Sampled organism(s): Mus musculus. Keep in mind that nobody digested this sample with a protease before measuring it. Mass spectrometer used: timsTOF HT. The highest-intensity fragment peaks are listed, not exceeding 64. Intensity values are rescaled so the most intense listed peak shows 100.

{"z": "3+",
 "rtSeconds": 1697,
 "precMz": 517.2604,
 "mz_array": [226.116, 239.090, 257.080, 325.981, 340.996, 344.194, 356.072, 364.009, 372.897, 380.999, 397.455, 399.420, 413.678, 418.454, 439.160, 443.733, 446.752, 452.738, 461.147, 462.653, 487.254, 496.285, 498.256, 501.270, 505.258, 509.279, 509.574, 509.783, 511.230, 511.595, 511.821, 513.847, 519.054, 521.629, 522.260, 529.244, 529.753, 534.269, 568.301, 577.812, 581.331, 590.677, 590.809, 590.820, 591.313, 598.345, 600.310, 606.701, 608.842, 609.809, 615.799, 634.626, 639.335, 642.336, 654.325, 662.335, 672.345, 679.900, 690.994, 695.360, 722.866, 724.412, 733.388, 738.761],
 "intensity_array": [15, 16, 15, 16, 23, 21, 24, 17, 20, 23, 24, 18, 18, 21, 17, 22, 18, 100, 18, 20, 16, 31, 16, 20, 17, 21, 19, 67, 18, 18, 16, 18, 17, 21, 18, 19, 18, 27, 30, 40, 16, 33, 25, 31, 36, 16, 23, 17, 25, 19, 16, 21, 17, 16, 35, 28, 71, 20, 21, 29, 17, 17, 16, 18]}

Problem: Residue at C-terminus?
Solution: Serine, symbol S.

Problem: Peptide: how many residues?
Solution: Residues: 12.

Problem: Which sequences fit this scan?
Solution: NKTLYFHIYYTS
ID confidence: secure

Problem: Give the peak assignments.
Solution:
654.325 y10 2+
344.194 b3
452.738 b7 2+
509.279 b8 2+
590.809 b9 2+
672.345 b10 2+
722.866 b11 2+
226.116 b2-NH3
443.733 b7-H2O 2+
591.313 b9 2+ isotope

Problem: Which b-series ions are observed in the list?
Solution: b3, b7, b8, b9, b10 and b11.